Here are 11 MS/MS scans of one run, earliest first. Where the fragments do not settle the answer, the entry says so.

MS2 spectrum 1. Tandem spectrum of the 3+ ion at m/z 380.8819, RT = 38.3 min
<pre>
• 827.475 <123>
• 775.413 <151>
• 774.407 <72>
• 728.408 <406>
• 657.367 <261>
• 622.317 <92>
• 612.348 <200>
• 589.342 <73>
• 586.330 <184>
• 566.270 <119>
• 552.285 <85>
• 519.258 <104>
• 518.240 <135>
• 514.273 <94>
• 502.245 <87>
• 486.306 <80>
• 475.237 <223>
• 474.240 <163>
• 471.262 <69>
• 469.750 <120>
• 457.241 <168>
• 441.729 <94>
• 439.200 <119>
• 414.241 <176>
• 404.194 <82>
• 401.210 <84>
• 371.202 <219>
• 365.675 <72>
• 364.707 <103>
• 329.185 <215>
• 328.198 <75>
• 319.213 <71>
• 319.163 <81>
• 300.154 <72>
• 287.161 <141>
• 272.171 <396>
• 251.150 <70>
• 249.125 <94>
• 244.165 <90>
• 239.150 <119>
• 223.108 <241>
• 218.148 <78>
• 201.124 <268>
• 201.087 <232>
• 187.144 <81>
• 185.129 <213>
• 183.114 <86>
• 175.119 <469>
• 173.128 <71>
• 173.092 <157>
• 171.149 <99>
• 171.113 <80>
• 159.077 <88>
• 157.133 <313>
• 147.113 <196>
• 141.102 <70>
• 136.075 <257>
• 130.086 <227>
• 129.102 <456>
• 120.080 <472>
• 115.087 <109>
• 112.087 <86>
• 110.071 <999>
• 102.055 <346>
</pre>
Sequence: LAEVAAK(cam)EPR
Reliability: 75%
Interpreted peaks: 102.055 (imm(E)); 112.087 (imm(R-17)); 157.133 (a(2)); 175.119 (y(1)); 185.129 (b(2)); 272.171 (y(2)); 300.154 (internal AEV); 328.198 (internal AAK(cam)); 329.185 (y(5)^2); 364.707 (y(6)^2); 401.210 (y(3)); 414.241 (y(7)^2); 457.241 (internal AAK(cam)E); 469.750 (y(8)-18^2); 514.273 (y(9)^2); 586.330 (y(4)); 657.367 (y(5)); 728.408 (y(6)); 827.475 (y(7))

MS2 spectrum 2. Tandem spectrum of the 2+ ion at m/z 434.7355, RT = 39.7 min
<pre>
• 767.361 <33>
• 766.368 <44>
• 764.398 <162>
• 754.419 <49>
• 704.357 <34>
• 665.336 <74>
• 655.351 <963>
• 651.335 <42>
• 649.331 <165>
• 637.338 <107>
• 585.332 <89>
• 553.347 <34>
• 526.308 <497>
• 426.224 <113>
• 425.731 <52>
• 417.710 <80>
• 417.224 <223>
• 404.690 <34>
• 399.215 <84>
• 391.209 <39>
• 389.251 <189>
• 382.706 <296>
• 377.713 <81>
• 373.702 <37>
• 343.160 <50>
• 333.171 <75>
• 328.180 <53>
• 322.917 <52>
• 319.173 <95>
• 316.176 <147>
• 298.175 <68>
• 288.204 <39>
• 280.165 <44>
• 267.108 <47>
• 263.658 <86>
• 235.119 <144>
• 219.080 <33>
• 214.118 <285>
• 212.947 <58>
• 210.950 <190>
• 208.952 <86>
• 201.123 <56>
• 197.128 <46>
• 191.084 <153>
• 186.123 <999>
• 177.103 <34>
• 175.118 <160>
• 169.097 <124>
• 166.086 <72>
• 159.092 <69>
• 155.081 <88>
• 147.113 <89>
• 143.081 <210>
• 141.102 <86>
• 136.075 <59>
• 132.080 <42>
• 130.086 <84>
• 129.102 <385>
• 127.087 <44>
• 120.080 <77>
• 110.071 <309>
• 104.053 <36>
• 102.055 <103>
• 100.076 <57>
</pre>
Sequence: NVEHTLR
Reliability: 99%
Modifications: none
Interpreted peaks: 102.055 (imm(E)); 110.071 (imm(H)); 175.118 (y(1)); 186.123 (a(2)); 214.118 (b(2)); 263.658 (y(4)^2); 267.108 (internal EH); 288.204 (y(2)); 319.173 (y(5)-18^2); 328.180 (y(5)^2); 343.160 (b(3)); 377.713 (y(6)^2); 389.251 (y(3)); 425.731 (precursor-18^2); 426.224 (precursor-17^2); 526.308 (y(4)); 637.338 (y(5)-18); 655.351 (y(5)); 754.419 (y(6))

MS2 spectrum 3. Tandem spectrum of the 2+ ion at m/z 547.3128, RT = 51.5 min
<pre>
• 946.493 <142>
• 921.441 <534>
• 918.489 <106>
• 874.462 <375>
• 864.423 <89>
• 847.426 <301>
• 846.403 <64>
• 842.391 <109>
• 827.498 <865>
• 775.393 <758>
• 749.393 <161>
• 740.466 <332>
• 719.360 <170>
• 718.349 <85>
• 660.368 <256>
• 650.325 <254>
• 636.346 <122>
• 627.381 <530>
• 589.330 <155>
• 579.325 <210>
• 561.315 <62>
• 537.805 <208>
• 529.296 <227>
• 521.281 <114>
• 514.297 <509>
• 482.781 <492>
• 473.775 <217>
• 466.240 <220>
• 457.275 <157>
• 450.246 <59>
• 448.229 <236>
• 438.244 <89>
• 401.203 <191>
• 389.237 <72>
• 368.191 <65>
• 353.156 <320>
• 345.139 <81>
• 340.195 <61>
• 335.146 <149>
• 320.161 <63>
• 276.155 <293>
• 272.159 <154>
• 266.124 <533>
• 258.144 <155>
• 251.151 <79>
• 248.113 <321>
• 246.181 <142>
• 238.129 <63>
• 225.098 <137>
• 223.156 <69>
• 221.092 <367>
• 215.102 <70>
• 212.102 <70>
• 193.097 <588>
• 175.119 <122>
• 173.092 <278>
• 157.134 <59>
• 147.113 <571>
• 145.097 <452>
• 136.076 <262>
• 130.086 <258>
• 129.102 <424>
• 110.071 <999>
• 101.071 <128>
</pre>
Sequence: none found

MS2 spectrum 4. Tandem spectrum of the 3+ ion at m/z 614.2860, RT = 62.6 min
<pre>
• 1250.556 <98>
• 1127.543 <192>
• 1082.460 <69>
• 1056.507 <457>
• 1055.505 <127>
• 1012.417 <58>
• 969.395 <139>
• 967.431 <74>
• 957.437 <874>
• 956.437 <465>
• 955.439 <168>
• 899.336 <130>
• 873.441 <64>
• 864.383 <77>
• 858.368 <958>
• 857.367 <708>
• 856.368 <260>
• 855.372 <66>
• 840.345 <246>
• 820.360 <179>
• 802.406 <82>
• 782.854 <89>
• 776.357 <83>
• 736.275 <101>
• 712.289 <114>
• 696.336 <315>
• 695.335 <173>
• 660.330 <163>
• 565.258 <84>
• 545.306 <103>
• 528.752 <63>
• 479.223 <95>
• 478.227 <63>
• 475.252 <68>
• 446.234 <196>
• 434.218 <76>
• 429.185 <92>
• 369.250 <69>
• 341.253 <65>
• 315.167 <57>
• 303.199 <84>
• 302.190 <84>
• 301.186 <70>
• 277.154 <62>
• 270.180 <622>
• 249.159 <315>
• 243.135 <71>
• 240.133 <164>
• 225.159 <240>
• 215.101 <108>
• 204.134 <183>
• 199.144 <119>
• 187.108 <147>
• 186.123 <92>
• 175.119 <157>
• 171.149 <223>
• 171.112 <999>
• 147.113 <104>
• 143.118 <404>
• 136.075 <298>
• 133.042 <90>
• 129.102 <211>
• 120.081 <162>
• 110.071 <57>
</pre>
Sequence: LYGKEPAN(deam)FC(cam)DVGGGAGK
Reliability: 95%
Modifications: deamidation on N8 and carbamidomethylation on C10
Interpreted peaks: 120.081 (imm(F)); 129.102 (y(1)-18); 133.042 (imm(C(cam))); 136.075 (imm(Y)); 147.113 (y(1)); 186.123 (y(2)-18); 187.108 (y(2)-17); 204.134 (y(2)); 249.159 (a(2)); 277.154 (b(2)); 315.167 (y(4)-17); 446.234 (y(6)); 545.306 (y(7)); 660.330 (y(8)); 782.854 (y(16)^2); 820.360 (y(9)); 855.372 (y(17)-18^2); 864.383 (y(17)^2); 967.431 (y(10)); 1082.460 (y(11)); 1250.556 (y(13))

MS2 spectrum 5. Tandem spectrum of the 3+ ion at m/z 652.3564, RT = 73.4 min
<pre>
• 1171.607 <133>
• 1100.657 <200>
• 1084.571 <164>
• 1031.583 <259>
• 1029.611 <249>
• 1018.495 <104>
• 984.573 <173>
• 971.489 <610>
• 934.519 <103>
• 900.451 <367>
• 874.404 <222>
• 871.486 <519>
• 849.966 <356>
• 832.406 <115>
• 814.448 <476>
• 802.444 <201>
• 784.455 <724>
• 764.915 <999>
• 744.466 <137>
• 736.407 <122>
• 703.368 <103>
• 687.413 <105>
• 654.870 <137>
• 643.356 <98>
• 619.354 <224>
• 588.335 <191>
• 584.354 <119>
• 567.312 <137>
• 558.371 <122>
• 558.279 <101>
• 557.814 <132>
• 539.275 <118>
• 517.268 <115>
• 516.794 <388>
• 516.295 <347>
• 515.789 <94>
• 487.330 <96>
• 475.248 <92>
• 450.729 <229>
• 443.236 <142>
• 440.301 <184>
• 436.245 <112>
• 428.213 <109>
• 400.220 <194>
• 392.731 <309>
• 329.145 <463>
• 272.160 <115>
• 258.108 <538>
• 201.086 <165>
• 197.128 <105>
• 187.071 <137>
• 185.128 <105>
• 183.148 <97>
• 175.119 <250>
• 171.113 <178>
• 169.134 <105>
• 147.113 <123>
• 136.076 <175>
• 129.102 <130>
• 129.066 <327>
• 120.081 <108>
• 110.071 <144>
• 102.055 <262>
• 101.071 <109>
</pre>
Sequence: RALVGSSNDALSPVIEQAK
Reliability: 99%
Modifications: none
Interpreted peaks: 101.071 (imm(Q)); 102.055 (imm(E)); 129.102 (y(1)-18); 147.113 (y(1)); 272.160 (internal ALS); 329.145 (internal EQA); 392.731 (y(7)^2); 436.245 (y(8)^2); 440.301 (b(4)); 450.729 (b(9)^2); 475.248 (y(4)); 567.312 (internal PVIEQ); 584.354 (b(6)); 588.335 (y(5)); 784.455 (y(7)); 871.486 (y(8)); 900.451 (b(9)); 971.489 (b(10)); 984.573 (y(9)); 1084.571 (b(11)); 1171.607 (b(12))

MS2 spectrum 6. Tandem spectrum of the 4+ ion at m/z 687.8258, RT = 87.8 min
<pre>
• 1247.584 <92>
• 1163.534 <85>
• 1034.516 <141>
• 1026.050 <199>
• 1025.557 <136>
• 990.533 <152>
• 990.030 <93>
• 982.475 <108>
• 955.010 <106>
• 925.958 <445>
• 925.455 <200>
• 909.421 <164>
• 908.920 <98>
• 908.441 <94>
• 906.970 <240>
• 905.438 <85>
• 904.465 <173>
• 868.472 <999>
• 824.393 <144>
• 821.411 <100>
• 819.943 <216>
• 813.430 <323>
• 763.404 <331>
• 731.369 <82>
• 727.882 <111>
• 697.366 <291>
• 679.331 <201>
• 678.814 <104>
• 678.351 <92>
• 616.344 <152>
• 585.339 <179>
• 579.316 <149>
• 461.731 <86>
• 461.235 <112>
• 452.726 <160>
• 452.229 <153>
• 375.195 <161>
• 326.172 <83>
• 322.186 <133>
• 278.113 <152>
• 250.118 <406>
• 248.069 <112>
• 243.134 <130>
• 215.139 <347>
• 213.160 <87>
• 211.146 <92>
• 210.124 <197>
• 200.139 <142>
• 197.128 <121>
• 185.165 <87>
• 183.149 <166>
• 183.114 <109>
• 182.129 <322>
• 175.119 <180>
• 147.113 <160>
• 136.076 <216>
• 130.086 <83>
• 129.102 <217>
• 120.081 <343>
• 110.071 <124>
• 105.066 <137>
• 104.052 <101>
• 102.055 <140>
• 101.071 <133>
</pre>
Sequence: NYADHAIEMGHDPTREPPFFFQK selected as M+1
Reliability: 60%
Interpreted peaks: 101.071 (imm(Q)); 102.055 (imm(E)); 104.052 (imm(M)); 110.071 (imm(H)); 120.081 (imm(F)); 129.102 (y(1)-18); 130.086 (y(1)-17); 136.076 (imm(Y)); 147.113 (y(1)); 250.118 (a(2)); 278.113 (b(2)); 322.186 (internal HAI); 697.366 (y(11)^2); 813.430 (y(6)); 908.441 (y(15)-18^2); 908.920 (y(15)-17^2); 909.421 (y(15)-17^2 13C)

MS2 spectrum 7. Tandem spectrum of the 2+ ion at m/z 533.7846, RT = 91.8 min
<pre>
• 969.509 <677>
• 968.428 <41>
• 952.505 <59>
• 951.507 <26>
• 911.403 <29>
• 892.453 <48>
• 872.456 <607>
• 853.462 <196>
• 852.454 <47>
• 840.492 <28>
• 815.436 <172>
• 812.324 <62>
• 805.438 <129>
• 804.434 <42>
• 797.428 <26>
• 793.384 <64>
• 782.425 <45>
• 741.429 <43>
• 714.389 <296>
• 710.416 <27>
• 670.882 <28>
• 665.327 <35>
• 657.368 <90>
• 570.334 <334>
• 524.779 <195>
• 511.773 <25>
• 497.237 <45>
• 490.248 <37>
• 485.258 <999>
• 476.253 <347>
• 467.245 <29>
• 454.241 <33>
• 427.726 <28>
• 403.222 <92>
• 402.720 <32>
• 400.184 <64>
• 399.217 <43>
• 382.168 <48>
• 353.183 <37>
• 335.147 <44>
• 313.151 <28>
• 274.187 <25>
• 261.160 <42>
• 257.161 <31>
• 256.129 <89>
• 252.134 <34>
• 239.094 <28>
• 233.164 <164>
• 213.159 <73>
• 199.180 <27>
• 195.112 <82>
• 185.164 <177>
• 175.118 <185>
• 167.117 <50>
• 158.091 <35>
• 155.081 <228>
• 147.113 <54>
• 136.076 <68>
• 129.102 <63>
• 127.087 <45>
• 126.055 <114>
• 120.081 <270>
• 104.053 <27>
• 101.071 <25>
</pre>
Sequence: PPGTGSPAQVR
Reliability: 99%
Modifications: none
Organism: Rhizobium johnstonii
Interpreted peaks: 101.071 (imm(Q)); 127.087 (internal PG-28); 155.081 (internal PG); 158.091 (y(1)-17); 167.117 (a(2)); 175.118 (y(1)); 195.112 (b(2)); 252.134 (b(3)); 256.129 (internal PGT); 257.161 (y(2)-17); 274.187 (y(2)); 313.151 (internal PGTG); 353.183 (b(4)); 399.217 (y(8)-18^2); 400.184 (internal PGTGS); 427.726 (y(9)-18^2); 476.253 (y(10)-18^2); 485.258 (y(10)^2); 497.237 (b(6)); 524.779 (precursor-18^2); 570.334 (y(5)); 657.368 (y(6)); 665.327 (b(8)); 714.389 (y(7)); 793.384 (b(9)); 797.428 (y(8)-18); 815.436 (y(8)); 872.456 (y(9)); 892.453 (b(10)); 951.507 (y(10)-18); 969.509 (y(10))

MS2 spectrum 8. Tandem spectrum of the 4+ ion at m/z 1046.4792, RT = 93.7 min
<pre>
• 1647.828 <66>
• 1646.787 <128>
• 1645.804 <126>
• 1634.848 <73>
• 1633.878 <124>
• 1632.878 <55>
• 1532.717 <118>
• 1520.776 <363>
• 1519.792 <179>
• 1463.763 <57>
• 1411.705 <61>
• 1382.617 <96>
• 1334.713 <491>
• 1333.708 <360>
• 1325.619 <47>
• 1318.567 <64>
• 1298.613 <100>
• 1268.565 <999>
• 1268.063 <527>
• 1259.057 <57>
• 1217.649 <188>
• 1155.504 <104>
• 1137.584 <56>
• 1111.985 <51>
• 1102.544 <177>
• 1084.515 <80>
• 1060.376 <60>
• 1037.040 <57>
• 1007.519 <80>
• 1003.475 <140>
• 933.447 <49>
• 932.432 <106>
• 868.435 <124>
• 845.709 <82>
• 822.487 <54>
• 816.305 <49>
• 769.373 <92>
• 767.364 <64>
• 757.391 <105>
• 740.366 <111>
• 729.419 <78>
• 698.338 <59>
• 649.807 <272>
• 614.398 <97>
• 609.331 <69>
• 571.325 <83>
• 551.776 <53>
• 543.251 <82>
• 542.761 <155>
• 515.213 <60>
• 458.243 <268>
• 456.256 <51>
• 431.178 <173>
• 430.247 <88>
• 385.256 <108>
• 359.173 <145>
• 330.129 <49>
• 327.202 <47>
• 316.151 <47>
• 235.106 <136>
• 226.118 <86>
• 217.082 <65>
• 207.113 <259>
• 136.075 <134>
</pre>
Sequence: AYPEKEDVAVTDVDIPQSSDEGDEDEEPIYDDTKPLR selected as M+3
Reliability: 85%
Modifications: none
Organism: Rhizobium johnstonii
Interpreted peaks: 136.075 (imm(Y)); 207.113 (a(2)); 235.106 (b(2)); 316.151 (internal VTD); 327.202 (internal TKP); 330.129 (internal DVD); 385.256 (y(3)); 431.178 (internal TDVD); 515.213 (internal PQSSD); 542.761 (b(10)-18^2); 551.776 (b(10)^2); 609.331 (y(10)^2); 614.398 (y(5)); 698.338 (internal PEKEDV); 729.419 (y(6)); 845.709 (y(22)^3); 932.432 (b(8)); 1003.475 (b(9)); 1007.519 (y(8)); 1102.544 (b(10)); 1111.985 (y(19)^2); 1155.504 (y(20)^2); 1217.649 (y(10)); 1259.057 (y(22)-18^2); 1268.063 (y(22)^2); 1268.565 (y(22)^2 13C); 1532.717 (b(14)); 1645.804 (b(15))

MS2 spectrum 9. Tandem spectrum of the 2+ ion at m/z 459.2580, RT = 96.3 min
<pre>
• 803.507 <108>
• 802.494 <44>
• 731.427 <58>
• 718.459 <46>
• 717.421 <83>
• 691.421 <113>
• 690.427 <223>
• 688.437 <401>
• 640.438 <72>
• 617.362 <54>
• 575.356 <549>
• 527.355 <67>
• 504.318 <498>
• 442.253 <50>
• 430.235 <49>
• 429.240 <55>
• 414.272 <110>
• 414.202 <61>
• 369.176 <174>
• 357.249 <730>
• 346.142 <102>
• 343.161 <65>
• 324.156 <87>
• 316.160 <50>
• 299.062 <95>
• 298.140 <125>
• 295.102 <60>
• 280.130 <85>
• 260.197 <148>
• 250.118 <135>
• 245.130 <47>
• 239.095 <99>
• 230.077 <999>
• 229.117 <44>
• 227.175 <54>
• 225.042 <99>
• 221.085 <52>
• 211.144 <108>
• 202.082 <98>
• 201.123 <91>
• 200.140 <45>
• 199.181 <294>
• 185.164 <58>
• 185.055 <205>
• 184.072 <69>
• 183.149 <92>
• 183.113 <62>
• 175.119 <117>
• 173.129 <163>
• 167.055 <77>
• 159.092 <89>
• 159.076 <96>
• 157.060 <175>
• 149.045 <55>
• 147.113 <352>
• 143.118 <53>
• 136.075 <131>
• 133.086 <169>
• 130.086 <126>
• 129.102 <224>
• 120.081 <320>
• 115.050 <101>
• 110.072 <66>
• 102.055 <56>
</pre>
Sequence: NN(deam)IAFPLK
Reliability: 55%
Competing matches: N(deam)NIAFPLK, 45%
The doubt is over which residue is modified.
Interpreted peaks under the best match: 120.081 (imm(F)); 129.102 (y(1)-18); 130.086 (y(1)-17); 147.113 (y(1)); 183.149 (internal PL-28); 201.123 (internal N(deam)I-28); 202.082 (a(2)); 211.144 (internal PL); 229.117 (internal N(deam)I); 230.077 (b(2)); 245.130 (internal FP); 260.197 (y(2)); 343.161 (b(3)); 357.249 (y(3)); 414.202 (b(4)); 504.318 (y(4)); 575.356 (y(5)); 688.437 (y(6))

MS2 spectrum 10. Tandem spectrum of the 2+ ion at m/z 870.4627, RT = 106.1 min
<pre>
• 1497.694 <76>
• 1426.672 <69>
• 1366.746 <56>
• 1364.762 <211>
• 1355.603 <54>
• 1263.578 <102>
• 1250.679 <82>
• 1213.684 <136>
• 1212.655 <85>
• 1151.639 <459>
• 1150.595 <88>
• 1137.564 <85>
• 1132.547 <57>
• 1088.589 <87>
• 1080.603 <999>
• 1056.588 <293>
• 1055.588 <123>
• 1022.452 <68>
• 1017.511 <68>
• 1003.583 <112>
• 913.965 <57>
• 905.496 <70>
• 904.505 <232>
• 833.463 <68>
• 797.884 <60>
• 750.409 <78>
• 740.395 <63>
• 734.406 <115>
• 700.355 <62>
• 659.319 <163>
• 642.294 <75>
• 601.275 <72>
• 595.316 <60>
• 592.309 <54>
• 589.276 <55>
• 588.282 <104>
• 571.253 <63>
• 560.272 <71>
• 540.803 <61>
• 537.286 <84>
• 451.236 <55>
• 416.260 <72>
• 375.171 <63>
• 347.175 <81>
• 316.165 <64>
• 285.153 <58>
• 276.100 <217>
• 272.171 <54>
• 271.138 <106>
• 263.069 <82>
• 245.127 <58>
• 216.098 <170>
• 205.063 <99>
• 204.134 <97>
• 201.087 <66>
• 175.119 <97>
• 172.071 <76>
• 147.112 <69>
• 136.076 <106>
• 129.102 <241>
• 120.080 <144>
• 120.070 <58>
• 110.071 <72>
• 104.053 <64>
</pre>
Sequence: GM(ox)AVNVAPPELLDAAVR selected as M+1
Reliability: 90%
Modifications: oxidation on M2
Interpreted peaks: 104.053 (imm(M)); 175.119 (y(1)); 205.063 (b(2)); 276.100 (b(3)); 285.153 (internal AVN); 347.175 (a(4)); 375.171 (b(4)); 416.260 (y(4)); 540.803 (y(10)^2); 571.253 (b(6)-17); 588.282 (b(6)); 595.316 (b(7)-64); 642.294 (b(7)-17); 659.319 (b(7)); 1080.603 (y(10)); 1151.639 (y(11)); 1364.762 (y(13))

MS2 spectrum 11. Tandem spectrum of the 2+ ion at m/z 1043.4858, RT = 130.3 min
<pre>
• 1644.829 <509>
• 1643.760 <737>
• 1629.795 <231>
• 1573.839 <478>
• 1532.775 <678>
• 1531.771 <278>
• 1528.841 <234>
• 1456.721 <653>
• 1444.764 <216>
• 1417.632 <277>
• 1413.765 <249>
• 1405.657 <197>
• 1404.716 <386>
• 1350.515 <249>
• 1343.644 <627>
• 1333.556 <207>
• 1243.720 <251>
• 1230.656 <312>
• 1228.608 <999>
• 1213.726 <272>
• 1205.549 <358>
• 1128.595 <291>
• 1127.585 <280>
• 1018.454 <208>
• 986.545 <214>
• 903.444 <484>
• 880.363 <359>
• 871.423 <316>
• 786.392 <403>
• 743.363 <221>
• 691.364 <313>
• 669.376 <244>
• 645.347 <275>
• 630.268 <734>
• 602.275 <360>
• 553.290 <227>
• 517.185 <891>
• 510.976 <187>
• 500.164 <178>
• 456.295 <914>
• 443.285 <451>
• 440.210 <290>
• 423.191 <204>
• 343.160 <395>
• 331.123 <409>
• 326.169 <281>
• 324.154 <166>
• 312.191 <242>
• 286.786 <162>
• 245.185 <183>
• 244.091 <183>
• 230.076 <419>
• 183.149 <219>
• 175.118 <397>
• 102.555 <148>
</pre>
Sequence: NDTADIIDPIDPDPEPTLI with a sodium ion in place of a proton (+21.982 Da) (unlocalised)
Reliability: 45%
Competing matches: NDTADILDPIDPDPEPTLI and a sodium ion in place of a proton (+21.982 Da), position not fixed by the fragments, 45%
I/L variants: identical fragment masses.
Interpreted peaks under the best match: 230.076 (b(2)); 245.185 (y(2)); 312.191 (internal PTL); 324.154 (internal PEP); 326.169 (internal IDP); 331.123 (b(3)); 443.285 (y(4)); 500.164 (b(5)-17); 517.185 (b(5)); 602.275 (a(6)); 630.268 (b(6)); 669.376 (y(6)); 743.363 (b(7)); 903.444 (y(8)); 1018.454 (y(9)); 1228.608 (y(11)); 1343.644 (y(12)); 1417.632 (b(13)); 1456.721 (y(13))

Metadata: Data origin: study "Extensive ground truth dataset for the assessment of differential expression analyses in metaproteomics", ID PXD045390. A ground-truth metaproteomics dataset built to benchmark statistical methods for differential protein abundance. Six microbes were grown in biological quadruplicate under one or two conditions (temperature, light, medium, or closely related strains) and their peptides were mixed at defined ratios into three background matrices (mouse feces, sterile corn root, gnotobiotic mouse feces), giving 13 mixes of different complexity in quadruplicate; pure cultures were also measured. The protease here was trypsin. Spectra were recorded on Orbitrap Exploris 480 using HCD fragmentation.